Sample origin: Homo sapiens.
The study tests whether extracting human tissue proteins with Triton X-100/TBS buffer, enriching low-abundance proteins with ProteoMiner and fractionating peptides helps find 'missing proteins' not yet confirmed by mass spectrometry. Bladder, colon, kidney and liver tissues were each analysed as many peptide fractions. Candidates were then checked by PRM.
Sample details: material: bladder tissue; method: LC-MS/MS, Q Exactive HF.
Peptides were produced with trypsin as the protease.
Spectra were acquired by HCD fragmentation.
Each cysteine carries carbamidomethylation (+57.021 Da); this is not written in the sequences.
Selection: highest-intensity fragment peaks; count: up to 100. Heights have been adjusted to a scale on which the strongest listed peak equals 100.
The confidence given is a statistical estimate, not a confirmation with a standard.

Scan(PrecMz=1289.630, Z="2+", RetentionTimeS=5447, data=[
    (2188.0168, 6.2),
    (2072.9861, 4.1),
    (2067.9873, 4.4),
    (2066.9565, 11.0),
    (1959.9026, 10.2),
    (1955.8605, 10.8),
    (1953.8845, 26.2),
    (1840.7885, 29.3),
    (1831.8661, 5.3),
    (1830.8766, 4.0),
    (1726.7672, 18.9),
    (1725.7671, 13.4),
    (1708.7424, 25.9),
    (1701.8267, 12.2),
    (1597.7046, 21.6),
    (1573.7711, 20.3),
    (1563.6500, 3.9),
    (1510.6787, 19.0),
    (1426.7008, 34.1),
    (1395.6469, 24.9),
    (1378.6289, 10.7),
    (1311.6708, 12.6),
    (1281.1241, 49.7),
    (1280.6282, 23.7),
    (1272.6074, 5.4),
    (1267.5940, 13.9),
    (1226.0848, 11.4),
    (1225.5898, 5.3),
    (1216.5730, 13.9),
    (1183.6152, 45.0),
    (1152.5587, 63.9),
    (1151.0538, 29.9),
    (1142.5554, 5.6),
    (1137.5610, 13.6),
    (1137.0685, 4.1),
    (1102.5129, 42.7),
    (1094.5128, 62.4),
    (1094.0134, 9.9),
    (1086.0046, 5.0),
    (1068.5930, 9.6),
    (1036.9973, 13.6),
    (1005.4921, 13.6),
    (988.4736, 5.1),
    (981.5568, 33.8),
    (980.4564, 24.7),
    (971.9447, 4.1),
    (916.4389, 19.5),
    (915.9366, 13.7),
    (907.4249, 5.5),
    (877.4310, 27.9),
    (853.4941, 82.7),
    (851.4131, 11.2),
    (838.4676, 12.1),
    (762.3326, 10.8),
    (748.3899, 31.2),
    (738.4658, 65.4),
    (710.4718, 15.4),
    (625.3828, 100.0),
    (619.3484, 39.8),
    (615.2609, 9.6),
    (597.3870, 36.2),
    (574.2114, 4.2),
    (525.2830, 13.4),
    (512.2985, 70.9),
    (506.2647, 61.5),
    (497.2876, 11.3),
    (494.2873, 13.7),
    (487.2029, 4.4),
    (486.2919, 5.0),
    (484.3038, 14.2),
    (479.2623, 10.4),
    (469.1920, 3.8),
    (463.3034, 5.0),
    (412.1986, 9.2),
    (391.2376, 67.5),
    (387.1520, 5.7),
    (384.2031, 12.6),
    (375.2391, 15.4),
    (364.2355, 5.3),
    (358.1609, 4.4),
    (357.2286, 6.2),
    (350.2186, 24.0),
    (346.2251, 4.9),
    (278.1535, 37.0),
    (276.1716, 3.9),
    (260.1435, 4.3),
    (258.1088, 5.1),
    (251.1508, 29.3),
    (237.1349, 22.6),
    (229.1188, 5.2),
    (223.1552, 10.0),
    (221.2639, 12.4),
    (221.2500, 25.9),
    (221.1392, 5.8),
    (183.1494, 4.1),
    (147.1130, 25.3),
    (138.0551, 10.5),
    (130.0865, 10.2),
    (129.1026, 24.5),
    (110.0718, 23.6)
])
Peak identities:
ion	m/z
y1 +K	147.1130
y2 +M	278.1535
y3 +L	391.2376
y4 +D	506.2647
y5 +L	619.3484
y6 +E	748.3899
y7 +E	877.4310
y8 +Q	1005.4921
y9 +F	1152.5587
y10 +D	1267.5940
y11 +Q	1395.6469
y12 +D	1510.6787
y13 +S	1597.7046
y14 +Q	1725.7671
y15 +D	1840.7885
y16 +L	1953.8845
y17 +L	2066.9565
y18²⁺ +H	1102.5129
y20²⁺ +FV	1225.5898
b2 +KF	276.1716
b3 +V	375.2391
b4 +H	512.2985
b5 +L	625.3828
b6 +L	738.4658
b7 +D	853.4941
b8 +Q	981.5568
b9 +S	1068.5930
b10 +D	1183.6152
b11 +Q	1311.6708
b12 +D	1426.7008
b13 +F	1573.7711
b14 +Q	1701.8267
b14²⁺	851.4131
b15 +E	1830.8766
b15²⁺	915.9366
b16 +E	1959.9026
b16²⁺	980.4564
b17 +L	2072.9861
b17²⁺	1036.9973
b18 +D	2188.0168
b18²⁺	1094.5128
b19²⁺ +L	1151.0538
b20²⁺ +M	1216.5730
y1-H2O	129.1026
y1-NH3	130.0865
y2-H2O	260.1435
y8-NH3	988.4736
y11-NH3	1378.6289
y14-NH3	1708.7424
b3-H2O	357.2286
b4-H2O	494.2873
b15-NH3²⁺	907.4249
b16-NH3²⁺	971.9447
b18-NH3²⁺	1086.0046
b19-NH3²⁺	1142.5554
a4	484.3038
a5	597.3870
a6	710.4718
precursor-H2O²⁺	1280.6282
precursor-NH3²⁺	1281.1241
internal HL-CO	223.1552
internal LD	229.1188
internal VH	237.1349
internal HL	251.1508
internal QE	258.1088
internal VHL	350.2186
internal ELD	358.1609
internal HLL	364.2355
internal FVH	384.2031
internal QEE	387.1520
internal VHLL	463.3034
internal HLLD	479.2623
internal EELD	487.2029
internal FVHL	497.2876
imm(H)	110.0718
b15²⁺ 13C	916.4389
y20²⁺ 13C	1226.0848
y14 13C	1726.7672
b15 13C	1831.8661
Peptide: KFVHLLDQSDQDFQEELDLMK - 99%
PTMs: none; Formula: C114H176N28O38S; Monoisotopic mass: 2577.2421 Da; Protein match: Ras GTPase-activating-like protein IQGAP1 (IQGAP1, P46940); Taxon: Homo sapiens; Order taken from the database: none